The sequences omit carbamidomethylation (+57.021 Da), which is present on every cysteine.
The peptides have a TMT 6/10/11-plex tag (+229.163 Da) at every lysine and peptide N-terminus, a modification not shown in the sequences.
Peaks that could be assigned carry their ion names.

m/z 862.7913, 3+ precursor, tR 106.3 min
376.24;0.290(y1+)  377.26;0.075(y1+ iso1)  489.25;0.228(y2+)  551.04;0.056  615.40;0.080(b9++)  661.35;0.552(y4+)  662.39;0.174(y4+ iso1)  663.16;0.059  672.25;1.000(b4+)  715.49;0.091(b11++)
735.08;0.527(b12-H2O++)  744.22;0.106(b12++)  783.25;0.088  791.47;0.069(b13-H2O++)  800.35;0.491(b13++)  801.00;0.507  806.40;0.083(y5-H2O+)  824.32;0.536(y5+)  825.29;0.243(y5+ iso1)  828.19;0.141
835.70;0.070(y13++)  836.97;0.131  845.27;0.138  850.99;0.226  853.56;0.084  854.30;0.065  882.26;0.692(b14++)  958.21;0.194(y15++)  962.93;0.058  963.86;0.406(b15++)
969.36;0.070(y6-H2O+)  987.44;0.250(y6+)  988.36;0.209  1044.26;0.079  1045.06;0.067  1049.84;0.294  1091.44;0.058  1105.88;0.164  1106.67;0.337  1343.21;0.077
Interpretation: EQGQPFQGQLSGLYYN(+0.98)GLK
How sure: 95%
PTMs: deamidation on N16
Calculated mass: 2585.3531 Da
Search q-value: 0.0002
Protein's organism: Mus musculus
Measured neutral mass: 2585.352 Da

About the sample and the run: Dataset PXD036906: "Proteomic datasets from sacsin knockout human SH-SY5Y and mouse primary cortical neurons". Taxon: Mus musculus. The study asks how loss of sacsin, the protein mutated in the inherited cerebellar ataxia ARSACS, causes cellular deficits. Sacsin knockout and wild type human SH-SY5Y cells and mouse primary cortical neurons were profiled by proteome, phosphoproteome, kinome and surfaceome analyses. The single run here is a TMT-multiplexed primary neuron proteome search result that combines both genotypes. Digest: trypsin. Fragmentation was done with CID. Low-resolution MS/MS; allow 0.5 m/z on fragment masses.